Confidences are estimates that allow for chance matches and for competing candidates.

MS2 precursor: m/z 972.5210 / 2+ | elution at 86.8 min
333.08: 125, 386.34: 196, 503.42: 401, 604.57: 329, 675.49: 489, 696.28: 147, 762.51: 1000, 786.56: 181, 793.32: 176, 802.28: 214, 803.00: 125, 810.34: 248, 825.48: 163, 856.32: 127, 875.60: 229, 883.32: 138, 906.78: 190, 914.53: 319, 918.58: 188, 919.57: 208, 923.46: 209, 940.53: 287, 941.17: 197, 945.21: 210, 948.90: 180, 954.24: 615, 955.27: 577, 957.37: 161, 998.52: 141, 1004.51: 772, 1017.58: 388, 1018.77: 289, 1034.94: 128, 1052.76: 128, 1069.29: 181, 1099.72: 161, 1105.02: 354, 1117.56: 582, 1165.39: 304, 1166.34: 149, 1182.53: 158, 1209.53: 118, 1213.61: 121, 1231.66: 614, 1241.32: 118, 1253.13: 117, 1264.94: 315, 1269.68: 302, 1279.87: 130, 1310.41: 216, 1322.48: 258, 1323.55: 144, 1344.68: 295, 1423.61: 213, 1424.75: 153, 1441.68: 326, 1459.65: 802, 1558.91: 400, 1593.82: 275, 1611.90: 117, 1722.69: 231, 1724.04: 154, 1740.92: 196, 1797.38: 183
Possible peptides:
  LSNAVDLNLELSATGLEGK, probability 99%
Modified residues: none; Elemental formula: C83H142N22O31; Theoretical neutral mass: 1943.0211 Da; Error: +3.2 ppm; Bonds covered: 13 of 18; Measured neutral mass: 1943.027 Da; Residues whose order the peaks leave open: L1-A4, G15-L16, G18-K19
What each peak is: 333.08 is y3, 503.42 is y5, 604.57 is y6, 675.49 is y7, 762.51 is y8, 875.60 is y9, 1004.51 is y10, 1117.56 is y11, 1231.66 is y12, 1344.68 is y13, 1459.65 is y14, 1558.91 is y15, 386.34 is b4, 940.53 is b9, 1182.53 is b11, 1269.68 is b12, 1441.68 is b14, 1611.90 is b16, 1740.92 is b17, 1213.61 is y12-H2O, 696.28 is b7-NH3, 810.34 is b8-NH3, 923.46 is b9-NH3, 1423.61 is b14-H2O, 1593.82 is b16-H2O

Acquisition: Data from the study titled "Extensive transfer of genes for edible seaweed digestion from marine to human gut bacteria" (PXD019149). The origin of the sample is Bacteroides thetaiotaomicron. Conditions of this sample: strain: 3731. Proteins were digested with trypsin. The fragmentation method was CID, and the measurements were made on LTQ Orbitrap Classic. Fragments were measured at unit resolution, so match them within 0.5 m/z.